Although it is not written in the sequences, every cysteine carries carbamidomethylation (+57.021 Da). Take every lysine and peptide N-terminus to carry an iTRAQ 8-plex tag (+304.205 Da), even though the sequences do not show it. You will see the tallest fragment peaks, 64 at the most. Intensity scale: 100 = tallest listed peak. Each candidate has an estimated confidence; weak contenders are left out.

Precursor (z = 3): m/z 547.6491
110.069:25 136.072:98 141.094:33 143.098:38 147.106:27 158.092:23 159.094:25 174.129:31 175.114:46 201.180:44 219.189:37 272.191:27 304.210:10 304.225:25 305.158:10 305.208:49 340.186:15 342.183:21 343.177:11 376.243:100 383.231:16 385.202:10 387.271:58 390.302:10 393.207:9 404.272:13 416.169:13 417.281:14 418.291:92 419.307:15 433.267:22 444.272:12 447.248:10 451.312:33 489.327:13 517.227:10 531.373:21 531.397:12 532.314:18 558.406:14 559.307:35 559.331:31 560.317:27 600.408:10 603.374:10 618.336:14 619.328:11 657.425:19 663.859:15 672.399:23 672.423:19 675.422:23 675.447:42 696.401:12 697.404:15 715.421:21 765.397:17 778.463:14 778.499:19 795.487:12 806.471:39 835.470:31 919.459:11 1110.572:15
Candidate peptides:
1. LISGMYLGDIVR 0.65
2. IISGMYLGDIVR 0.30
Labelled peaks under the best match:
158.092 y1-NH3
387.271 y3
390.302 a1
418.291 b1
531.373 b2
559.331 y5
600.408 b3-H2O
657.425 b4-H2O
672.399 y6
675.422 b4
806.471 b5
835.470 y7
1110.572 y10

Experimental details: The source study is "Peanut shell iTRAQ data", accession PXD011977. The analysed material came from Arachis hypogaea. Sample conditions: run type: fraction series; material: shell; extract: high-pH reversed-phase peptide fraction; itraq channels: mixed treatment conditions. Digestion enzyme: trypsin. What were the spectra measured on? TripleTOF 5600.